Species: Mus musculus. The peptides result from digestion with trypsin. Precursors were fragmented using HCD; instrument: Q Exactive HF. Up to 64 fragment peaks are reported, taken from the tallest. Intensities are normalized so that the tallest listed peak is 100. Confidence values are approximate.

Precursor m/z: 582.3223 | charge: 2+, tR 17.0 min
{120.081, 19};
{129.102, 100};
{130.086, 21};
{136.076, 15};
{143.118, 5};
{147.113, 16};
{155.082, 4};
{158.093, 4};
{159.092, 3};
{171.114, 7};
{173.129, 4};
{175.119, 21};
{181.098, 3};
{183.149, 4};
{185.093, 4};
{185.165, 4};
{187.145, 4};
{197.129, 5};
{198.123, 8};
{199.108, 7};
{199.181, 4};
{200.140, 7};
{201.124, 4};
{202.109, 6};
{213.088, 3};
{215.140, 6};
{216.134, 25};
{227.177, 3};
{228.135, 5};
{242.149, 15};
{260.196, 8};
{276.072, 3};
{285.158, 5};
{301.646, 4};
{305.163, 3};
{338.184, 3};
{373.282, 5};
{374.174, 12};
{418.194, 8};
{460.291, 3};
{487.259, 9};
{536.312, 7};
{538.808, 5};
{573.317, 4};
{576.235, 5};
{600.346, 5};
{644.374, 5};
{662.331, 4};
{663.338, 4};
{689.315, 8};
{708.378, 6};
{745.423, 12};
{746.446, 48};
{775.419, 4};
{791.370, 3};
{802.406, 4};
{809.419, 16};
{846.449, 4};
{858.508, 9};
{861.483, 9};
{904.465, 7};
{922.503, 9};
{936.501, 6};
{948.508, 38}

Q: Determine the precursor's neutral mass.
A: Subtract 1.00728 from the m/z and multiply the result by 2: 1162.630 Da.

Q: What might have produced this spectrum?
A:
  SKSDPIM(diox)LLK (0.90)

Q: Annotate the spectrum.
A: 147.113 is y1 +K; 260.196 is y2 +L; 373.282 is y3 +L; 536.312 is y4 +M(diox); 746.446 is y6 +PI; 861.483 is y7 +D; 948.508 is y8 +S; 538.808 is y9++ +K; 216.134 is b2 +SK; 418.194 is b4 +SD; 791.370 is b7 +PIM(diox); 129.102 is y1-H2O; 130.086 is y1-NH3; 198.123 is b2-H2O; 199.108 is b2-NH3; 285.158 is b3-H2O; 573.317 is precursor-H2O++; 374.174 is internal PIM(diox); 487.259 is internal PIM(diox)L; 600.346 is internal PIM(diox)LL

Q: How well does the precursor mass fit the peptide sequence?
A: theoretical_mz=582.3207; error=+2.8 ppm.

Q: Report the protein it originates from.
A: Pyruvate dehydrogenase E1 component subunit alpha, somatic form, mitochondrial (Pdha1, P35486), residues 312 to 321.

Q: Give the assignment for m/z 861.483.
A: The peak at m/z 861.483 is y7: the last 7 residues (DPIMLLK), charge 1+.

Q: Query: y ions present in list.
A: y1, y2, y3, y4, y6, y7, y8 and y9.